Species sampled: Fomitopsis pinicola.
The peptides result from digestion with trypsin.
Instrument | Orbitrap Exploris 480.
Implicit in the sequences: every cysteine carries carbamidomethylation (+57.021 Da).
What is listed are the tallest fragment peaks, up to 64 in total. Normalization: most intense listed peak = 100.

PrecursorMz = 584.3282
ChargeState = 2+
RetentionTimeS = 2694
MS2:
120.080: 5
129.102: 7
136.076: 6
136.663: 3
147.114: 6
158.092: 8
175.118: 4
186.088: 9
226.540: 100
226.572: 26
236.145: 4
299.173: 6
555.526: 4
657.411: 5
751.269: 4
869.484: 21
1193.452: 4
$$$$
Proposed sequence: NALPDAVAIQR
Estimated probability: 90%
Close rivals: n/a
Modified residues: none
Formula: C50H86N16O16
Monoisotopic mass: 1166.6408 Da
Mass error: +0.9 ppm
Intensity explained: 24%
From protein: Eukaryotic translation initiation factor 6 (TIF6, S8EAF1)
Neutral mass: 1166.642 Da
Order not fixed by the main ion series: N1-A2, P4-D5, A6-Q10
Peak labels:
ion	m/z
y8	869.484
b2	186.088
a2	158.092
b3	299.173
y6	657.411
y1	175.118